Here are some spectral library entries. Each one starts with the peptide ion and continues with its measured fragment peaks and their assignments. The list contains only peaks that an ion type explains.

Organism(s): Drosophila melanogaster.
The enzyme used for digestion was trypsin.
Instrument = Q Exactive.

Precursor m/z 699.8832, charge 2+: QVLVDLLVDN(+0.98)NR
(101.071, 5) a1 | (175.119, 8) y1 | (185.164, 6) internal VL-CO
(200.139, 41) a2 | (210.123, 16) b2-H2O | (211.107, 2) b2-NH3
(213.159, 3) internal VL | (228.134, 26) b2 | (272.135, 6) y2-NH3
(289.162, 100) y2 | (323.208, 12) b3-H2O | (324.190, 14) b3-NH3
(328.186, 13) internal LVD | (341.217, 17) b3 | (404.189, 24) y3
(422.274, 5) b4-H2O | (423.259, 9) b4-NH3 | (441.273, 3) internal LVDL
(519.215, 11) y4 | (537.303, 8) b5-H2O | (538.288, 14) b5-NH3
(618.284, 22) y5 | (650.383, 4) b6-H2O | (651.372, 4) b6-NH3
(690.877, 28) p-H2O++ | (731.367, 25) y6 | (763.465, 3) b7-H2O
(844.453, 20) y7 | (959.479, 46) y8 | (1058.548, 28) y9
(1171.631, 46) y10
Reliability: 0.99